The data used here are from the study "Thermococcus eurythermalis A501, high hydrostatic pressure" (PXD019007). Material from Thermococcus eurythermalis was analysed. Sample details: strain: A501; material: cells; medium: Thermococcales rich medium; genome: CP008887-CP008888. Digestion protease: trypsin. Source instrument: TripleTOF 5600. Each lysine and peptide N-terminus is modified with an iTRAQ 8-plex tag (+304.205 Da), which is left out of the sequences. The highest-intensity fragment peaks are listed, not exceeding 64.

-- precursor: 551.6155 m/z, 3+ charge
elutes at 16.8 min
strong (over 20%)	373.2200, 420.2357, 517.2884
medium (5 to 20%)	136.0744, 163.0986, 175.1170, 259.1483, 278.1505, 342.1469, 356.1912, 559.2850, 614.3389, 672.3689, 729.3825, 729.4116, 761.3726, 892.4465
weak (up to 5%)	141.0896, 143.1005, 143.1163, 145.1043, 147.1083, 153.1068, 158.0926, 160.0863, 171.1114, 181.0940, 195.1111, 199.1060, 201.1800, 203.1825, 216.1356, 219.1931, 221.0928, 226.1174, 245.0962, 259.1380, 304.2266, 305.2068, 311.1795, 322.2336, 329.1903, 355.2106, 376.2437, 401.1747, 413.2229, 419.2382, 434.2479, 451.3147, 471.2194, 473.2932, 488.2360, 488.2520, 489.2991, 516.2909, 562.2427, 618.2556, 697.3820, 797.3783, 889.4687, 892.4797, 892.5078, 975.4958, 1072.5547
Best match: DPPM[Oxidation]YGIADPTR - 0.90
Modifications: oxidation on M4
Precursor mass error: +3.9 ppm
Intensity explained: 77%
Cleavages seen: 10 of 11
Species: Thermococcus eurythermalis
Annotated peaks:
| m/z | ion |
|---|---|
| 175.1170 | y(1)+ |
| 373.2200 | y(3)+ |
| 488.2520 | y(4)+ |
| 559.2850 | y(5)+ |
| 672.3689 | y(6)+ |
| 729.3825 | y(7)+ |
| 892.4465 | y(8)+ |
| 420.2357 | b(1)+ |
| 517.2884 | b(2)+ |
| 614.3389 | b(3)+ |
| 761.3726 | b(4)+ |
| 158.0926 | y(1)-NH3+ |
| 259.1380 | y(2)-NH3+ |
| 355.2106 | y(3)-H2O+ |
| 356.1912 | y(3)-NH3+ |
| 471.2194 | y(4)-NH3+ |
| 697.3820 | b(4)-CH4SO+ |
| 489.2991 | a(2)+ |
| 143.1163 | internal-GI-CO |
| 171.1114 | internal-GI |
| 181.0940 | internal-PT-H2O |
| 195.1111 | internal-PP |
| 199.1060 | internal-PT |
| 342.1469 | internal-PPM[Oxidation] |
| 136.0744 | imm Y |